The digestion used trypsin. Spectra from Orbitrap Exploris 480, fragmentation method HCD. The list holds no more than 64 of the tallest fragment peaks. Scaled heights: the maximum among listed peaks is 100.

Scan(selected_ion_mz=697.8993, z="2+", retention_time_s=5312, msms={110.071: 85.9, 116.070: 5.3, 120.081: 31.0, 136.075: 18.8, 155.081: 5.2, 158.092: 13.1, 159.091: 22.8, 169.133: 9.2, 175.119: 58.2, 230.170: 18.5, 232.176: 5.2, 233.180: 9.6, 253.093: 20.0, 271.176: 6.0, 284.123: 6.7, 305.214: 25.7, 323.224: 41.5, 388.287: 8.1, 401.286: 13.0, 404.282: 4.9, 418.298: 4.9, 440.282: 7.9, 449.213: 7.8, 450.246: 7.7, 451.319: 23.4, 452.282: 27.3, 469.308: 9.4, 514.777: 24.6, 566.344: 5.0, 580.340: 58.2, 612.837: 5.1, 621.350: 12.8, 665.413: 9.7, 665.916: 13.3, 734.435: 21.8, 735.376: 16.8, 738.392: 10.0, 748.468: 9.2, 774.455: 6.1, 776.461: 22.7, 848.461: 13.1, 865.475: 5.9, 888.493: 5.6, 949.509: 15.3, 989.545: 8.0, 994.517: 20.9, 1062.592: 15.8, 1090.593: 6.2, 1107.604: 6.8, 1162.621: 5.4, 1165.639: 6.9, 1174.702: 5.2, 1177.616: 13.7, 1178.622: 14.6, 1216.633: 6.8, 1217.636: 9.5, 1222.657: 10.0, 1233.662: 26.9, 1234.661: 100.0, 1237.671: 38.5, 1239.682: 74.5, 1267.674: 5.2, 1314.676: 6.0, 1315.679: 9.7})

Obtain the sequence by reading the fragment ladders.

The 2+ precursor ion, m/z 697.8993, has neutral mass 1393.784 Da.

y series, C-terminal end first, starting from the mass of water plus a proton (19.018):
y1 175.119: +156.101 = R
y3 401.286: +226.167 = perhaps L/I + L/I
y ion 774.455: +373.169 = an unassigned stretch
y ion 888.493: +114.038 = N
y ion 989.545: +101.052 = T
Difference between MH+ and the last y ion: 405.25 = T with the terminal +304.21

Stepping through the b ions from the N-terminus, beginning from a proton (1.007):
b ion 621.350: +620.343 = a gap, perhaps C(+57.02) + R, after taking off the terminal +304.21
b ion 734.435: +113.085 = L/I
b ion 865.475: +131.040 = M
b ion 994.517: +129.042 = E
b ion 1107.604: +113.087 = L/I
Going from the last b ion to the whole peptide (MH+ minus water): 269.18 = a gap, perhaps L/I + R

Across the two ladders, b 1107.604 to the complement of y 175.119: 113.08 = L/I

Assigned peptide [+304.2071]-TTNIMEILR, theoretical mass 1393.792 Da. These steps cannot tell L from I.

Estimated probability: 0.99
Peak annotations:
ion	m/z
y1-NH3	158.09
y1	175.12
y2-NH3	271.18
intact tag	305.21
y3	401.29
b3	621.35
b4	734.44
y6	774.46
b5	865.48
y7	888.49
y8	989.55
b6	994.52
b7	1107.60